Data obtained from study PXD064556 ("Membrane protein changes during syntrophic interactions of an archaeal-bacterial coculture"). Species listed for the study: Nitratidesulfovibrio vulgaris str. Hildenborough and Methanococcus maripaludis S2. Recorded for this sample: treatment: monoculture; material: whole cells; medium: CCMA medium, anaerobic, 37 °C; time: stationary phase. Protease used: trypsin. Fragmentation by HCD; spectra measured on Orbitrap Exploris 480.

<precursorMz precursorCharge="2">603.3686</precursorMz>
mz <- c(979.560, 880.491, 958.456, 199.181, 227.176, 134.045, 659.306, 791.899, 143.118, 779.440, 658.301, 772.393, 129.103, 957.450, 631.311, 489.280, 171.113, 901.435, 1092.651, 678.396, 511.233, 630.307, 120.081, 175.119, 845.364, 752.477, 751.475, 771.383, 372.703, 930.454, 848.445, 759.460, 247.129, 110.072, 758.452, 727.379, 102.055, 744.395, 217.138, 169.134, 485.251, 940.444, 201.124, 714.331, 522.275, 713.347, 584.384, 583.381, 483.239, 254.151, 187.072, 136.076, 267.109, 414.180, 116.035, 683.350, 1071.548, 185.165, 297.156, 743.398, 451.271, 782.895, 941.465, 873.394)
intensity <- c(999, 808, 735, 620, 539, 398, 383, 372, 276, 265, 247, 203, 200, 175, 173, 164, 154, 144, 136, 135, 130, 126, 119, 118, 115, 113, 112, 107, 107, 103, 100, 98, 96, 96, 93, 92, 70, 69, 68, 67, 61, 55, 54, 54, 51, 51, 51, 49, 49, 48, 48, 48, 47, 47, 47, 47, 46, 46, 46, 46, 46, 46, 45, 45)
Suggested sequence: ILVTTNLLYR
ID confidence: 0.99
Close rivals: none
Monoisotopic mass: 1204.7180 Da | Error: +3.9 ppm | Bonds covered: 7 of 9 | Neutral mass: 1204.723 Da | Order not shown by the fragments: N6-L7, L8-Y9
Labelled peaks:
mz,ion
979.560,y8
880.491,y7
199.181,a2
227.176,b2
779.440,y6
1092.651,y9
678.396,y5
175.119,y1
136.076,imm Y
451.271,y3
Probably mixed in: LMEHFIEGID, charge 2, m/z 602.29; its peaks: y1 134.045, y2 247.129, b4 511.233, b5 658.301, b6 771.383, b8 957.450